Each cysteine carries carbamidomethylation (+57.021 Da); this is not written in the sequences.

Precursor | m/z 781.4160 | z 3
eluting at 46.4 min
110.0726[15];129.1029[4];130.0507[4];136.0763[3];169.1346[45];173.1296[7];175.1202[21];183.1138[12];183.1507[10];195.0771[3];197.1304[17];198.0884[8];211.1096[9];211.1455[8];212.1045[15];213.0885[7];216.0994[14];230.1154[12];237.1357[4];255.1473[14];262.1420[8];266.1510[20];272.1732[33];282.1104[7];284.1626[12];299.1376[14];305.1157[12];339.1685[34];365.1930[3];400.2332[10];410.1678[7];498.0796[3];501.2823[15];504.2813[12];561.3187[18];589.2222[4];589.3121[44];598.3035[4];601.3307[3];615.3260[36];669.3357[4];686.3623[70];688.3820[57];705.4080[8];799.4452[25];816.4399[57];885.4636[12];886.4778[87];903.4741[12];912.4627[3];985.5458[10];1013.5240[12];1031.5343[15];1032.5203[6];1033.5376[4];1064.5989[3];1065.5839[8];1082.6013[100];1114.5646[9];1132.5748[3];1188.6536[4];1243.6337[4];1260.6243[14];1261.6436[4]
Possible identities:
* [Gln->pyro-Glu]-QVQLHVQSQTQPVSLANTQPR [99%]
PTMs: cyclisation to pyroglutamate on the N-terminus; Elemental formula: C100H164N32O33; Calculated mass: 2341.2139 Da; From protein: Zyxin (ZYX, Q15942); Protein's organism: Homo sapiens; Residues the ladder does not order: Q1-V2, L4-H5
Interpreted peaks:
110.0726[15] imm(H);129.1029[4] ?;130.0507[4] ?;136.0763[3] ?;169.1346[45] int. PV-CO;173.1296[7] ?;175.1202[21] y1;183.1138[12] a2;183.1507[10] ?;195.0771[3] ?;197.1304[17] int. PV;198.0884[8] int. QS-H2O;211.1096[9] b2;211.1455[8] ?;212.1045[15] int. QT-H2O;213.0885[7] ?;216.0994[14] int. QS;230.1154[12] int. QT;237.1357[4] int. HV;255.1473[14] y2-NH3;262.1420[8] ?;266.1510[20] int. PVS-H2O;272.1732[33] y2;282.1104[7] ?;284.1626[12] int. PVS;299.1376[14] ?;305.1157[12] ?;339.1685[34] b3;365.1930[3] int. HVQ;400.2332[10] y3;410.1678[7] ?;498.0796[3] ?;501.2823[15] y4;504.2813[12] ?;561.3187[18] a5;589.2222[4] ?;589.3121[44] b5;598.3035[4] y5-NH3;601.3307[3] ?;615.3260[36] y5;669.3357[4] y6-NH3;686.3623[70] y6;688.3820[57] b6;705.4080[8] ?;799.4452[25] y7;816.4399[57] b7;885.4636[12] b8-H2O;886.4778[87] y8;903.4741[12] b8;912.4627[3] ?;985.5458[10] y9;1013.5240[12] b9-H2O;1031.5343[15] b9;1032.5203[6] ?;1033.5376[4] ?;1064.5989[3] y10-H2O;1065.5839[8] y10-NH3;1082.6013[100] y10;1114.5646[9] b10-H2O;1132.5748[3] b10;1188.6536[4] ?;1243.6337[4] ?;1260.6243[14] ?;1261.6436[4] ?

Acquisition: Organism: Homo sapiens. Spectra were acquired by HCD fragmentation.